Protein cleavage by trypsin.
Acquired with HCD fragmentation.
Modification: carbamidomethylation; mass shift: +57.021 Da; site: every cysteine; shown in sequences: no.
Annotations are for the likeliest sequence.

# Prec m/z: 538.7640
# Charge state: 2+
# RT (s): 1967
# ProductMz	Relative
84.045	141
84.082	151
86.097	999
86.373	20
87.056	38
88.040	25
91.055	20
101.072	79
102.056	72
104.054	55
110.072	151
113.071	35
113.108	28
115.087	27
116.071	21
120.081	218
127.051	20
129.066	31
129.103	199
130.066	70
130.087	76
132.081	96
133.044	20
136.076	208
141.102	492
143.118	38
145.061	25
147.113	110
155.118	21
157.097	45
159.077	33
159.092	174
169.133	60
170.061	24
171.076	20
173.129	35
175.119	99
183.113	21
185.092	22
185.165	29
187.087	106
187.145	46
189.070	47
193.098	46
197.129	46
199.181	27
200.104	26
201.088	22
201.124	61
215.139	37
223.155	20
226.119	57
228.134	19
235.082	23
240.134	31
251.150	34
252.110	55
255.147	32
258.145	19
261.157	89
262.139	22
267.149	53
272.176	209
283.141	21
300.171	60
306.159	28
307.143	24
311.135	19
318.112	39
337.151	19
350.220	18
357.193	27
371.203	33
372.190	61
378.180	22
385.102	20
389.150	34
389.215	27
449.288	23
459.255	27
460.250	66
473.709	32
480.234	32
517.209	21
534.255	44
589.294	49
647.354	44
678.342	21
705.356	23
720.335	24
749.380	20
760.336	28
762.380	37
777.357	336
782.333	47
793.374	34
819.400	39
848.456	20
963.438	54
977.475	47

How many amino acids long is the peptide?
9 residues.

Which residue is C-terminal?
That is lysine (K).

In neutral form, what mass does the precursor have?
The calculation (m/z − 1.00728) × 2 returns 1075.513 Da.

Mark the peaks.
y(1) +K: 147.11
y(2) +N: 261.16
y(3) +Q: 389.22
y(4) +A: 460.25
y(5) +E: 589.29
y(6) +M: 720.34
y(7) +G: 777.36
y(8) +W: 963.44
b(2) +LW: 300.17
b(3) +G: 357.19
y(1)-H2O: 129.10
y(1)-NH3: 130.09
y(3)-H2O: 371.20
y(3)-NH3: 372.19
y(7)-NH3: 760.34
y(8)-NH3++: 473.71
a(2): 272.18
int. GME: 318.11
int. GMEA: 389.15
E-H2O immonium: 84.05
K-NH3 immonium: 84.08
L/I immonium: 86.10
N immonium: 87.06
Q immonium: 101.07
E immonium: 102.06
M immonium: 104.05
W immonium: 159.09

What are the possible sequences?
LWGMEAQNK
Reliability: 0.99

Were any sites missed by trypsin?
Count: 0.